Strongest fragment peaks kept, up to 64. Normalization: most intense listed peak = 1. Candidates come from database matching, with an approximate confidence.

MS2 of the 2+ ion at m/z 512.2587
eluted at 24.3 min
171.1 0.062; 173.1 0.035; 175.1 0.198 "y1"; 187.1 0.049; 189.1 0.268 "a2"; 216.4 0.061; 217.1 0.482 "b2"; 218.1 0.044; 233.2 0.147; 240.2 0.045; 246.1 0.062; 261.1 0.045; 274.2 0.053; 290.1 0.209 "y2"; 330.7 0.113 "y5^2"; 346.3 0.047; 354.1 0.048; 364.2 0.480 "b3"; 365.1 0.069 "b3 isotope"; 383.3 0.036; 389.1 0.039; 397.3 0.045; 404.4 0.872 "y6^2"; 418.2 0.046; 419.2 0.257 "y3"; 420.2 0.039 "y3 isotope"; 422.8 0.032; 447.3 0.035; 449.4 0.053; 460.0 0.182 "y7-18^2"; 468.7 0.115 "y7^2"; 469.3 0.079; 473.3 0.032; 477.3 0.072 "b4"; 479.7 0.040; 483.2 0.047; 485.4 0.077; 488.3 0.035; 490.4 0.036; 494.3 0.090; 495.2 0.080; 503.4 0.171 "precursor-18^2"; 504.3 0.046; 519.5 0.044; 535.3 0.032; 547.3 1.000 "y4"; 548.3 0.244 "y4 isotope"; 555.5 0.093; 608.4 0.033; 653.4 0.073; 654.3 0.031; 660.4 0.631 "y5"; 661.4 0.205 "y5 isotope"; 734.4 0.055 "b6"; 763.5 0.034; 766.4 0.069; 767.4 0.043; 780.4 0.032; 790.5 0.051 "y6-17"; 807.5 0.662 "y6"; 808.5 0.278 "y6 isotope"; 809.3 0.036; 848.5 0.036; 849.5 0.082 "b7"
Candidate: SEFIKEDR
Posterior probability: 99%
Mods: none
Calculated mass: 1022.5033 Da
Intensity explained: 76%
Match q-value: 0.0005
Neutral mass: 1022.503 Da
Residues the ladder does not order: none

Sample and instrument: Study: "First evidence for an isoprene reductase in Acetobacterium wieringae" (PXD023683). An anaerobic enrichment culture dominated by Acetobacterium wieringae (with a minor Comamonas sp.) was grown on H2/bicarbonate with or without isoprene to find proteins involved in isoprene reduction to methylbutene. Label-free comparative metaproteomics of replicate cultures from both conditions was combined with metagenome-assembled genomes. Sample details: organism: enrichment culture (Acetobacterium wieringae and Comamonas sp.); material: cells; medium: H2/bicarbonate minimal medium; treatment: isoprene; time: 10 days. Proteins were digested with trypsin. Data were collected with HCD fragmentation on Orbitrap Fusion Lumos. Expect fragment mass errors of up to 0.5 m/z.